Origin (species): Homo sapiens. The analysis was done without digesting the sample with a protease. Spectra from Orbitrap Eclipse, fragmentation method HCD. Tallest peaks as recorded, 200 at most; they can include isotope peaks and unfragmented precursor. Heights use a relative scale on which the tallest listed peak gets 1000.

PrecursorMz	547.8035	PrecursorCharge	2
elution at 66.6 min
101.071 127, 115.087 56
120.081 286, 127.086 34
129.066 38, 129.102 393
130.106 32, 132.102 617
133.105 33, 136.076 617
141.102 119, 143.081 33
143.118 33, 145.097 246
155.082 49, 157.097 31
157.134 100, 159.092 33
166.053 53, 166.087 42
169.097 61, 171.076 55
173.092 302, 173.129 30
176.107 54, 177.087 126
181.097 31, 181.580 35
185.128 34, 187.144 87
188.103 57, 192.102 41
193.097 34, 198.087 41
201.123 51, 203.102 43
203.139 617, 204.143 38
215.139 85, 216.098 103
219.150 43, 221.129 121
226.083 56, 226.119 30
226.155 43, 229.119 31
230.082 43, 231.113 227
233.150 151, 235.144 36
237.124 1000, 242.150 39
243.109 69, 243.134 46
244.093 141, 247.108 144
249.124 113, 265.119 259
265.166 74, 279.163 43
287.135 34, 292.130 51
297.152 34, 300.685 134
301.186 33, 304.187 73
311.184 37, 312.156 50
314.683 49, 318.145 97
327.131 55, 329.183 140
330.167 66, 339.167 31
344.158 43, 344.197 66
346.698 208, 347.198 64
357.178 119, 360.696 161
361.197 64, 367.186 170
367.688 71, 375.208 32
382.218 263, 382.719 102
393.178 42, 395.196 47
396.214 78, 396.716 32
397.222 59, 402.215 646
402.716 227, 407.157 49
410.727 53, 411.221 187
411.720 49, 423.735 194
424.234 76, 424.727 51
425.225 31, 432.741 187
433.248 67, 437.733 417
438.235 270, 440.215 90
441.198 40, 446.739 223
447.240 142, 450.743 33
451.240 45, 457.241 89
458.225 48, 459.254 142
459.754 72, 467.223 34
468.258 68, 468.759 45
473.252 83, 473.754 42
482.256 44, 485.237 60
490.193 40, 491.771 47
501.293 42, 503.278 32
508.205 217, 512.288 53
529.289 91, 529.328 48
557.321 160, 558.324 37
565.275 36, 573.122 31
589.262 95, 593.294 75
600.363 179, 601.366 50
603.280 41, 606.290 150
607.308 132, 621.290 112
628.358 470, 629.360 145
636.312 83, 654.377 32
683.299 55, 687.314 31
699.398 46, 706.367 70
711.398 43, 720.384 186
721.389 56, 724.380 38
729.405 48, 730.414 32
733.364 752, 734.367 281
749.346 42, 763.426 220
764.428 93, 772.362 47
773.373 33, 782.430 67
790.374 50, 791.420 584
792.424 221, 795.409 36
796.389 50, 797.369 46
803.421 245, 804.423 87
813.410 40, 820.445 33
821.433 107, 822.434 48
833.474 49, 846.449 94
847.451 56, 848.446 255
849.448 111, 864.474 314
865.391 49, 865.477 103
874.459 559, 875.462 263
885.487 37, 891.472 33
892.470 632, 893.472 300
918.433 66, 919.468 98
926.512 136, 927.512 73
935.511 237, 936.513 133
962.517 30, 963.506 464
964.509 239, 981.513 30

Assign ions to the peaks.
120.081 imm F | 132.102 y1 | 133.105 y1 isotope | 136.076 imm Y | 141.102 a2 | 169.097 b2 | 185.128 y2-18 | 203.139 y2 | 204.143 y2 isotope | 226.119 b3 | 304.187 y3 | 311.184 int PGR | 314.683 b6^2 | 361.197 int GRF | 382.218 b4 | 396.214 b7^2 | 396.716 b7^2 isotope | 437.733 b8-18^2 | 438.235 b8-18^2 isotope | 446.739 b8^2 | 447.240 b8^2 isotope | 473.252 b9-18^2 | 473.754 b9-18^2 isotope | 482.256 b9^2 | 501.293 a5 | 503.278 y9-18^2 | 512.288 y9^2 | 529.289 b5 | 557.321 int PGRFV | 558.324 int PGRFV isotope | 600.363 a6 | 601.366 a6 isotope | 628.358 b6 | 629.360 b6 isotope | 720.384 int PGRFVY | 721.389 int PGRFVY isotope | 763.426 a7 | 764.428 a7 isotope | 791.420 b7 | 792.424 b7 isotope | 864.474 a8 | 865.477 a8 isotope | 874.459 b8-18 | 875.462 b8-18 isotope | 892.470 b8 | 893.472 b8 isotope | 926.512 y8 | 927.512 y8 isotope | 935.511 a9 | 936.513 a9 isotope | 963.506 b9 | 964.509 b9 isotope

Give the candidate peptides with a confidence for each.
APGRFVYTAL
Est. probability: 99%
Other contenders: none close
Probable second peptide in the scan: TYQDIQNTI/2 at m/z 548.27, with 233.150 y2 | 265.119 b2 | 393.178 b3 | 508.205 b4 | 621.290 b5 | 749.346 b6